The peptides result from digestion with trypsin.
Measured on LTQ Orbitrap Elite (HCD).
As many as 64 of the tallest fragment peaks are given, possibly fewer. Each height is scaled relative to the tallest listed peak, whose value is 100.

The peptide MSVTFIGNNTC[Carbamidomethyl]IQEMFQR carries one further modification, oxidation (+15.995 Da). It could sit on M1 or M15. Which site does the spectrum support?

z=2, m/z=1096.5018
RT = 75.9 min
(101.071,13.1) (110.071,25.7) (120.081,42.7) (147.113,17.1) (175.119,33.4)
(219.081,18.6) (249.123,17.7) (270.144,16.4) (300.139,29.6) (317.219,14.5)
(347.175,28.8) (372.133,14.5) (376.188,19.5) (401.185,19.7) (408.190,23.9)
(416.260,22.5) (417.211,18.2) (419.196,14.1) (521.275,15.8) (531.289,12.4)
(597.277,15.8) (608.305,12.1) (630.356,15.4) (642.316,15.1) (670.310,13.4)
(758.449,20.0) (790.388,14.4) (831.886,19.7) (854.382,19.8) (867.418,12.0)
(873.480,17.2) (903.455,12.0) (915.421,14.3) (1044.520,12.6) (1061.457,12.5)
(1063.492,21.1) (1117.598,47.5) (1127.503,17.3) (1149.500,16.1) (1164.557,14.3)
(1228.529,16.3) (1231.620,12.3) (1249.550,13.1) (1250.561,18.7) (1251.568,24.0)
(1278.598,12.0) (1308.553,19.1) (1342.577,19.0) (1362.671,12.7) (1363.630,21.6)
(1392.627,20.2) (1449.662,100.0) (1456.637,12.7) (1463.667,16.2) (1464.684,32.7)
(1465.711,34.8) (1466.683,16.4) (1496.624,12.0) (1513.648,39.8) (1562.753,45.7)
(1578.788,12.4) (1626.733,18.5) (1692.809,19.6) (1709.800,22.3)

Supporting ion data: y(6)+ at 854.382, y(10)+ at 1342.577 and y(12)+ at 1513.648. Fit: M15, not M1. M15 is the site: MSVTFIGNNTC[Carbamidomethyl]IQEM[Oxidation]FQR.

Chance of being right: 99%
Explained peaks: 101.071 imm. Q, 120.081 imm. F, 175.119 y(1)+, 219.081 b(2)+, 300.139 b(3)-H2O+, 401.185 b(4)-H2O+, 419.196 b(4)+, 597.277 y(4)+, 790.388 y(6)-CH4SO+, 854.382 y(6)+, 1063.492 y(8)-CH4SO+, 1127.503 y(8)+, 1228.529 y(9)+, 1342.577 y(10)+, 1392.627 y(11)-CH4SO+, 1449.662 b(13)-NH3+, 1456.637 y(11)+, 1466.683 b(13)+, 1496.624 y(12)-NH3+, 1513.648 y(12)+, 1626.733 y(13)+, 1709.800 y(14)-CH4SO+